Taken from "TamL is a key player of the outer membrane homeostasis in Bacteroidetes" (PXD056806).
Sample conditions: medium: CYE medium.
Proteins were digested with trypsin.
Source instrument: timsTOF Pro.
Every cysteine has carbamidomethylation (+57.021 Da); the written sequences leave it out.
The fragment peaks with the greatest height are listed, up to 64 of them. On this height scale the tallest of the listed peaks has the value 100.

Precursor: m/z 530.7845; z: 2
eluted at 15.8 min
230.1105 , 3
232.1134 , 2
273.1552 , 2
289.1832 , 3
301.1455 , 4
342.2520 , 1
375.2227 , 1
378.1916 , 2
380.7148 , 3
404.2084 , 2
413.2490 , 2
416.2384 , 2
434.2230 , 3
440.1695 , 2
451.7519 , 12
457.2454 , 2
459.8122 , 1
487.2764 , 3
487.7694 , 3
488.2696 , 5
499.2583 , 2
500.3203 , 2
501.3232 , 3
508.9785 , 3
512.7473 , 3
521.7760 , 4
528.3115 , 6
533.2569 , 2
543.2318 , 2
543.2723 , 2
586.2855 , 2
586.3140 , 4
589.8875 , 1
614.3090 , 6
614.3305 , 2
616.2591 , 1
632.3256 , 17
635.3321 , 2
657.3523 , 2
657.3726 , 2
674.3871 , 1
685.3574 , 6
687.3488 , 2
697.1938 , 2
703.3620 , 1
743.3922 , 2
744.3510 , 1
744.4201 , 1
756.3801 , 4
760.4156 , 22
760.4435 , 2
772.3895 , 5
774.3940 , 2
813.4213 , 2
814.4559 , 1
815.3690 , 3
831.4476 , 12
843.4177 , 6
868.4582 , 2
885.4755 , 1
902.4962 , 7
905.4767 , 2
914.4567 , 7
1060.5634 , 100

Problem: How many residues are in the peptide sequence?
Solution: The peptide has 11 residues.

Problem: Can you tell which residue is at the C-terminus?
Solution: Residue: lysine (K).

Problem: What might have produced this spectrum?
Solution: SAAAKVEDAAK
Match confidence: 99%
Also possible: n/a

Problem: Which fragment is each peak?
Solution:
230.1105  b3
273.1552  a4
289.1832  y3
301.1455  b4
380.7148  y7²⁺
404.2084  y4
416.2384  y8²⁺
451.7519  y9²⁺
487.2764  y10²⁺
500.3203  a6
521.7760  precursor-H2O²⁺
528.3115  b6
533.2569  y5
614.3090  y6-H2O
632.3256  y6
657.3523  b7
743.3922  y7-NH3
760.4156  y7
772.3895  b8
831.4476  y8
843.4177  b9
885.4755  y9-NH3
902.4962  y9
914.4567  b10
1060.5634  precursor

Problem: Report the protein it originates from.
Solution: Lipoprotein (BKM63_09630, A0A1J7BT76), residues 60 to 70.